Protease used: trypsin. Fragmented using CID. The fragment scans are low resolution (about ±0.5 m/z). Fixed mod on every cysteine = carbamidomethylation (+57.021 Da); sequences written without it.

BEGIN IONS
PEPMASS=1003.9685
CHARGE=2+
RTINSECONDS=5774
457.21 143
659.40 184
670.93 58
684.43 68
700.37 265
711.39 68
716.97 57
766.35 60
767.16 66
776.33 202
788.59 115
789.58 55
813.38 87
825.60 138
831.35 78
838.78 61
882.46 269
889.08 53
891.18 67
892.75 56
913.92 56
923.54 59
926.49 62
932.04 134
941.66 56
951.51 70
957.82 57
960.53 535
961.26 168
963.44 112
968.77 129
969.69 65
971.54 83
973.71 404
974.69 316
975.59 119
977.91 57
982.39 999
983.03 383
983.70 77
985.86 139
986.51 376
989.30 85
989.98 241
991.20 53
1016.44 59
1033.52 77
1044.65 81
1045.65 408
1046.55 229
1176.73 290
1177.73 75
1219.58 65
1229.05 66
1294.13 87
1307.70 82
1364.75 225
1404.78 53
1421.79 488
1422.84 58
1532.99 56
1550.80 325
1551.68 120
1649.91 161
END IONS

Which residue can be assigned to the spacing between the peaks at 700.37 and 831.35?
That is a gap of 130.98, so it matches methionine (M) (residue mass 131.04).

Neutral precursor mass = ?
2005.922 Da, where the mass equals 2 times (m/z − 1.00728).

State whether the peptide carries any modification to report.
Yes. Modification list: carbamylation on the N-terminus.

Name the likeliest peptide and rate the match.
[Carbamyl]-TVNVEGGMMAWEGETKPK
Estimated confidence: 0.85

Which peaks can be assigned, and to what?
ion	m/z
y6	659.40
y7	788.59
y9	1045.65
y10	1176.73
y11	1307.70
y12	1364.75
y13	1421.79
y13^2	711.39
y14	1550.80
y15	1649.91
y15^2	825.60
y17^2	932.04
b4	457.21
b7	700.37
b8	831.35
b10	1033.52
b11	1219.58
y13-NH3	1404.78
b8-H2O	813.38
b10-NH3	1016.44
y16^2 or b16^2	882.46
y7 iso1	789.58
y9 iso1	1046.55
y10 iso1	1177.73
y13 iso1	1422.84
y14 iso1	1551.68

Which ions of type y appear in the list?
y6, y7, y9, y10, y11, y12, y13, y14, y15 and y17.

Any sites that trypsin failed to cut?
Missed sites: 0.